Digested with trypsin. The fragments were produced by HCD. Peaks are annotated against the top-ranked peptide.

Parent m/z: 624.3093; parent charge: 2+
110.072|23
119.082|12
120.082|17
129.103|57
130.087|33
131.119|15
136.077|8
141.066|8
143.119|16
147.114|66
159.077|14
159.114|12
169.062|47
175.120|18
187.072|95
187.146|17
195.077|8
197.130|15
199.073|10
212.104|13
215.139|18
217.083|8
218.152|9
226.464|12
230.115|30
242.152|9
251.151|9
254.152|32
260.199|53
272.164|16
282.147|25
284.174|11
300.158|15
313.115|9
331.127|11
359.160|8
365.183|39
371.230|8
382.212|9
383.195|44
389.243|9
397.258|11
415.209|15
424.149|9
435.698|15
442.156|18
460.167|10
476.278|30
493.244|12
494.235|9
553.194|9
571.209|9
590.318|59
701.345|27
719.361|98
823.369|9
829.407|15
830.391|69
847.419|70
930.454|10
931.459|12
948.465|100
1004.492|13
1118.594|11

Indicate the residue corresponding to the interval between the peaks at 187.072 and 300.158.
For a gap of 113.086, the match is leucine or isoleucine (L/I), with residue mass 113.084.

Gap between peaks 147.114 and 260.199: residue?
The gap equals 113.085 and corresponds to leucine or isoleucine (L/I), which has a residue mass of 113.084.

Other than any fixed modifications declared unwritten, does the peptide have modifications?
Nope.

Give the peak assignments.
y1+ 147.114
y2+ 260.199
y3+ 389.243
y4+ 476.278
y5+ 590.318
y6+ 719.361
y7+ 847.419
y8+ 948.465
b2+ 187.072
b3+ 300.158
y1-H2O+ 129.103
y1-NH3+ 130.087
y3-H2O+ 371.230
y6-H2O+ 701.345
y7-H2O+ 829.407
y7-NH3+ 830.391
y7-H2O++ 415.209
y8-H2O+ 930.454
b2-H2O+ 169.062
b3-H2O+ 282.147
b4-H2O+ 383.195
a2+ 159.077
a3+ 272.164
int. LT-CO 187.146
int. LT-H2O 197.130
int. SE-H2O 199.073
int. TQ-H2O 212.104
int. LT 215.139
int. SE 217.083
int. TQ 230.115
int. ENS-H2O 313.115
int. ENS 331.127
int. TQE 359.160
int. ENSE 460.167

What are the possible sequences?
EGLTQENSELK (0.99)

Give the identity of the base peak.
That's y8+ at m/z 948.465, in other words the last 8 residues (TQENSELK), charge 1+.

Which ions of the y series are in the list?
y1, y2, y3, y4, y5, y6, y7 and y8.

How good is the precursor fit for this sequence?
Against the calculated m/z of 624.3093, the error is -0.1 ppm.